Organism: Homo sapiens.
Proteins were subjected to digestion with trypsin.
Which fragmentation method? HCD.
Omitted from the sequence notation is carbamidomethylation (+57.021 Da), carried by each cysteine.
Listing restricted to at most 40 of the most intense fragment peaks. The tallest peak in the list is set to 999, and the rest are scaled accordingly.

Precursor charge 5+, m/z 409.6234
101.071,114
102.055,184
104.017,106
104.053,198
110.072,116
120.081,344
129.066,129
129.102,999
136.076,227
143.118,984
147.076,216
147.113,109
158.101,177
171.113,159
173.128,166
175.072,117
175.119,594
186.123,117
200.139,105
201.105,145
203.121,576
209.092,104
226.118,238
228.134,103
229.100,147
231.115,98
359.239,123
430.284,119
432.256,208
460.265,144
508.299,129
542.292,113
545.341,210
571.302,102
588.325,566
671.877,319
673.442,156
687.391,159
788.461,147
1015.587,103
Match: GLSSDNKPMVNLDKLKER (prob. 0.90)
Modified residues: none
Chemical formula: C86H150N26O29S
Calculated monoisotopic mass: 2043.0783 Da
Precursor mass error: +1.1 ppm
Matched intensity: 37%
Bonds covered: 8 of 17
From protein: SAP domain-containing ribonucleoprotein (SARNP, P82979)
Matched peaks:
imm. E 102.06
imm. M 104.05
a2 143.12
b2 171.11
y1 175.12
y3 432.26
y8 2+ 508.30
y4 545.34
y11 2+ 671.88
y5 673.44
y6 788.46
y8 1015.59